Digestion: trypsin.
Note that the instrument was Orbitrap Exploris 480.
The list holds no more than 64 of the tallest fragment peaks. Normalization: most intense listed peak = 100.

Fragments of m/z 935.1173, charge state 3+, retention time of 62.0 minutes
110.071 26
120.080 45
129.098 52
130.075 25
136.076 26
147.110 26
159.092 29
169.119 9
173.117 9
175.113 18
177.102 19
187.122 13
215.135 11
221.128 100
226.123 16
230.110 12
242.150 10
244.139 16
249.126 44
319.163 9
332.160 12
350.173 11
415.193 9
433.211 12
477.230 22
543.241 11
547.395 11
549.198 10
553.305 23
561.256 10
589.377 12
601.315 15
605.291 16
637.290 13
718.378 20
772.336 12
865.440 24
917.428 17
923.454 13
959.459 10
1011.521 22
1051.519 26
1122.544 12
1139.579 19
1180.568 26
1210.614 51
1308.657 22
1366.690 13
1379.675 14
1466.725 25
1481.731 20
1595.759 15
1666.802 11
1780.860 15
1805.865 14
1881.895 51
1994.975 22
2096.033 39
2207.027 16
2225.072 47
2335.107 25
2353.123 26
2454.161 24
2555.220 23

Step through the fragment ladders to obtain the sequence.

Precursor m/z 935.1173, charge 3+, neutral mass 2802.330 Da.

y series read C-terminus first; origin at water plus a proton (19.018):
y1 147.110: +128.092 = K
y3 319.163: +172.053 = a gap that could be D + G
y5 477.230: +158.067 = a gap that could be A + S, or G + T
y6 605.291: +128.061 = Q
y7 718.378: +113.087 = L/I
y8 865.440: +147.062 = F
y9 1051.519: +186.079 = W
y10 1180.568: +129.049 = E
y11 1308.657: +128.089 = K
y12 1379.675: +71.018 = A
y13 1466.725: +87.050 = S
y14 1595.759: +129.034 = E
y15 1666.802: +71.043 = A
y16 1780.860: +114.058 = N
y17 1881.895: +101.035 = T
y18 1994.975: +113.080 = L/I
y19 2096.033: +101.058 = T
y20 2225.072: +129.039 = E
y21 2353.123: +128.051 = Q
y22 2454.161: +101.038 = T
y23 2555.220: +101.059 = T
Beyond the last y ion, up to the whole peptide (MH+): 248.12 = a gap that could be F + T

b-ion ladder, read starting at the N-terminus, from a single proton (1.007):
b2 249.126: +248.119 = a gap that could be F + T
b3 350.173: +101.047 = T

Partial sequence: <gap 248.119>TTQETLTNAESAKEWFLQ<gap 158.067><gap 172.053>K. Leu and Ile weigh the same, so both are written L.

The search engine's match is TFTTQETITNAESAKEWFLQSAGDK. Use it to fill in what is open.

- TF: calculated 248.116, observed 248.119
- SA: calculated 158.069, observed 158.067
- GD: calculated 172.048, observed 172.053
The whole peptide comes to 2802.335 Da, against 2802.330 measured.

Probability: 0.99
Annotated peaks:
221.128	a2
1881.895	y17
2225.072	y20
120.080	immonium F
249.126	b2
2096.033	y19
159.092	immonium W
2353.123	y21
1180.568	y10
1051.519	y9
147.110	y1
1466.725	y13
2335.107	y21-H2O
865.440	y8
2454.161	y22
2555.220	y23
1994.975	y18
1308.657	y11
477.230	y5
718.378	y7
605.291	y6
2207.027	y20-H2O
1780.860	y16
1595.759	y14
1379.675	y12
433.211	b4-H2O
332.160	b3-H2O
230.110	y5-H2O++
1666.802	y15
350.173	b3
242.150	int(LQ)
561.256	b5-H2O
319.163	y3